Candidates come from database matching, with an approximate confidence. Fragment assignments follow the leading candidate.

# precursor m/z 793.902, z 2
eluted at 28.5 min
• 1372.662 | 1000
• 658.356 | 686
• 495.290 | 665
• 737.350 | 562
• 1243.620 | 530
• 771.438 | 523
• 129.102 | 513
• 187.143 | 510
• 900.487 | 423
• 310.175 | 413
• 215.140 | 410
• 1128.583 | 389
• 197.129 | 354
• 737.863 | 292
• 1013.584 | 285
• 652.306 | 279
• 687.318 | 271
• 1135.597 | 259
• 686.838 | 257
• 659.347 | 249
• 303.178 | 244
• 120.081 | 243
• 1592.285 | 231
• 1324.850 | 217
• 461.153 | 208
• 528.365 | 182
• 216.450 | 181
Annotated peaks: y(1)-H2O = 129.102 | a(2) = 187.143 | b(2)-H2O = 197.129 | b(2) = 215.140 | y(2) = 310.175 | int(TEDD) = 461.153 | y(4) = 495.290 | y(5) = 658.356 | y(11)++ = 686.838 | b(6) = 687.318 | y(12)++ = 737.350 | y(6) = 771.438 | y(7) = 900.487 | y(8) = 1013.584 | y(9) = 1128.583 | y(10) = 1243.620 | y(11) = 1372.662
First choice: LTEDDLELYGKYK
Confidence: 0.99
Modified residues: none; Formula: C72H111N15O25; Calculated monoisotopic mass: 1585.7876 Da; Bonds covered: 10 of 12; Protein match: Formate--tetrahydrofolate ligase (fhs, A0A4P9C900); Neutral mass: 1585.789 Da; Termini: one end was not made by the enzyme

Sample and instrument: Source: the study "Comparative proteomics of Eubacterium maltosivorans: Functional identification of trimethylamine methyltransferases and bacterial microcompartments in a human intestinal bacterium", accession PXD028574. Biological source: Eubacterium maltosivorans. The protease here was trypsin. Spectra were recorded on Orbitrap Exploris 480 using HCD fragmentation.